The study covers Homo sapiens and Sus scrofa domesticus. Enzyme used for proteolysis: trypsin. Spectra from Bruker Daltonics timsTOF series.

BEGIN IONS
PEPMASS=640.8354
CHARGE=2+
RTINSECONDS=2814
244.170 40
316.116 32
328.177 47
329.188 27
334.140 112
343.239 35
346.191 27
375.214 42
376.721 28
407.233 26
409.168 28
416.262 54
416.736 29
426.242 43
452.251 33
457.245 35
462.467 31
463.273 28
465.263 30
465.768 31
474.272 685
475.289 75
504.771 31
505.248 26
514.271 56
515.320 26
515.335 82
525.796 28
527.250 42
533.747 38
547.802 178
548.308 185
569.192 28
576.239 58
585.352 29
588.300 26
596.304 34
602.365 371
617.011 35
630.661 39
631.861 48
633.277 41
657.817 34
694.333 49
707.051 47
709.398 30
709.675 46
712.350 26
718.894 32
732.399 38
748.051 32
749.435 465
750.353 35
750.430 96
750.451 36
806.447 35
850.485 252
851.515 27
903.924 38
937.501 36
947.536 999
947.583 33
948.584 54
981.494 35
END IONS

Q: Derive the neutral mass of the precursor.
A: The neutral mass is 1279.656 Da, from (m/z − 1.00728) × 2.

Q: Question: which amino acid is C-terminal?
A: The residue is arginine (R).

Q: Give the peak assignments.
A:
b_3 334.140
y_6++ 375.214
y_3 416.262
y_7-H2O++ 416.736
y_8-H2O++ 465.263
y_8-H2O++ iso1 465.768
y_8++ 474.272
y_4 515.335
y_9++ 547.802
y_9++ iso1 548.308
y_5 602.365
y_6-NH3 732.399
y_6 749.435
y_7 850.485
y_8 947.536

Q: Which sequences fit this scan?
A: DAFPTFSVQLR
Certainty: confident, 99%
Next best: none

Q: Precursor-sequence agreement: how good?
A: Using the theoretical m/z of 640.8353, one obtains an error of +0.1 ppm.

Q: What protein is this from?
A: Mucin-6 (MUC6, Q6W4X9, Homo sapiens), residues 77 to 87.

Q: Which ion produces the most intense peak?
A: The peak at m/z 947.536 belongs to y_8, i.e. the last 8 residues (PTFSVQLR), charge 1+.

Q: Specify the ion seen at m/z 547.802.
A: Identity of m/z 547.802: y_9++ - the last 9 residues (FPTFSVQLR), charge 2+.